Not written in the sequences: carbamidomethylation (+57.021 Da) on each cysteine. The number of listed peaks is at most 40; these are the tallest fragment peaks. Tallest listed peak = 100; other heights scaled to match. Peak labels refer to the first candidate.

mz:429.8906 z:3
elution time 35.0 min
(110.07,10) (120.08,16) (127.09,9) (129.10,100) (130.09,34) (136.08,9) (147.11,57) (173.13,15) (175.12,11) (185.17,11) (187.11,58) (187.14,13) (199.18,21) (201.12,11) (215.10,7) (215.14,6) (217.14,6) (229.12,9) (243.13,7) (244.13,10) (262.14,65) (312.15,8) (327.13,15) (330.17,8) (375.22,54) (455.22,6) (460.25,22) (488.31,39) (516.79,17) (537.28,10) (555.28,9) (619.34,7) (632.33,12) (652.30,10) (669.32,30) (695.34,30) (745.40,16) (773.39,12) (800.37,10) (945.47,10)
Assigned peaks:
147.11	y1 +K
262.14	y2 +D
375.22	y3 +L
488.31	y4 +L
619.34	y5 +M
945.47	y8 +PDN
537.28	y9++ +K
215.10	b2 +DV
555.28	b5 +KPD
669.32	b6 +N
800.37	b7 +M
129.10	y1-H2O
130.09	y1-NH3
244.13	y2-H2O
652.30	b6-NH3
187.11	a2
201.12	internal LD-CO
229.12	internal LD
327.13	internal PDN
455.22	internal KPDN
Putative peptide: DVKPDNMLLDK, almost certain, 99%
PTMs: none
Molecular formula: C55H94N14O19S
Calculated mass: 1286.6540 Da
Precursor error: -3.2 ppm
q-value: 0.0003
Observed mass: 1286.650 Da
Order not shown by the fragments: D1-V2, P4-D5

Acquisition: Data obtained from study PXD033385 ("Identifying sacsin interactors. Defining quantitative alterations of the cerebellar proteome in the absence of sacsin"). Species listed for the study: Homo sapiens and Mus musculus. Experimental condition: strain: C57BL/6; material: cerebellum; genotype: wild type; extract: whole tissue lysate (8 M urea); method: Orbitrap Exploris 480. Proteins were subjected to digestion with trypsin. How were the ions fragmented? By HCD.